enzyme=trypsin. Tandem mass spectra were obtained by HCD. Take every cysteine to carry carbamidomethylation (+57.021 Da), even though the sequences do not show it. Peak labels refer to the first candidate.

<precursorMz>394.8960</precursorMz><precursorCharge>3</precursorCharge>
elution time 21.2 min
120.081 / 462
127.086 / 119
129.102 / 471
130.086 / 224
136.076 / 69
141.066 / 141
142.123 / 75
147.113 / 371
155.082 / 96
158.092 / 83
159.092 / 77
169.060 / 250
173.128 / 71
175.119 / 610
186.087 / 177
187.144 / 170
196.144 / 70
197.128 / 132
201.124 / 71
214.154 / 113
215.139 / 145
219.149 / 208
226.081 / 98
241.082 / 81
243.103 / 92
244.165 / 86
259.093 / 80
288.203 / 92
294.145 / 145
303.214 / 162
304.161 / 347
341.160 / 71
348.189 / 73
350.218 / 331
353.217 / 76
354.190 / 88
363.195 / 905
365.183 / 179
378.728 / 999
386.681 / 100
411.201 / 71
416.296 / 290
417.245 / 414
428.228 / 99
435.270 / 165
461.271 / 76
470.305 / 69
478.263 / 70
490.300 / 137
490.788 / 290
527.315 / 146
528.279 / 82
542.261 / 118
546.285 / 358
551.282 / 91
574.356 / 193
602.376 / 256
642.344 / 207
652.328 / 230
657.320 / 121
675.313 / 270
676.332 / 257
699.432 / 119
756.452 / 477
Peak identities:
175.119,y1 +R
303.214,y2 +K
416.296,y3 +I
602.376,y4 +W
699.432,y5 +P
350.218,y5++
756.452,y6 +G
378.728,y6++
435.270,y7++ +I
186.087,b2 +AN
490.788,y8-NH3++
169.060,b2-NH3
158.092,a2
341.160,internal GPW
159.092,imm W
Peptide: ANQIGPWIKR - secure
Mods: none
Formula: C54H87N17O13
Monoisotopic mass: 1181.6669 Da
Mass error: -0.6 ppm
Bond coverage: 8 of 9
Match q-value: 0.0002
Residues the ladder does not order: A1-N2